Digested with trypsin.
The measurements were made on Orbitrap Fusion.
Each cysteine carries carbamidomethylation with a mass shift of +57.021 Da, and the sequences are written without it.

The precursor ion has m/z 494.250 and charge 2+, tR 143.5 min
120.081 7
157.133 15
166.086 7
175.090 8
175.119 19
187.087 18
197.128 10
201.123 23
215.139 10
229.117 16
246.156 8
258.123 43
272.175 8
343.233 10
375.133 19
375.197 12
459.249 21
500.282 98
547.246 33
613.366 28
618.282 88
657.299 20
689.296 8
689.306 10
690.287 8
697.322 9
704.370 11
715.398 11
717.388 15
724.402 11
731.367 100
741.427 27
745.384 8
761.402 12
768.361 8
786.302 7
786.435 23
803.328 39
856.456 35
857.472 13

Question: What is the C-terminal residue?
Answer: R, arginine.

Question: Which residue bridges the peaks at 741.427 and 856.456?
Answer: The gap equals 115.029 and corresponds to aspartate (D), which has a residue mass of 115.027.

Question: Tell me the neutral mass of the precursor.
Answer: Neutral mass = 2 × (m/z − 1.00728) = 986.485 Da.

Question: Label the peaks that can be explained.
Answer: 500.282: y4, 856.456: y7, 613.366: y5, 741.427: y6, 175.119: y1, 375.133: b3, 724.402: y6-NH3

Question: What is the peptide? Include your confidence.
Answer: MDQLPLDR (very high)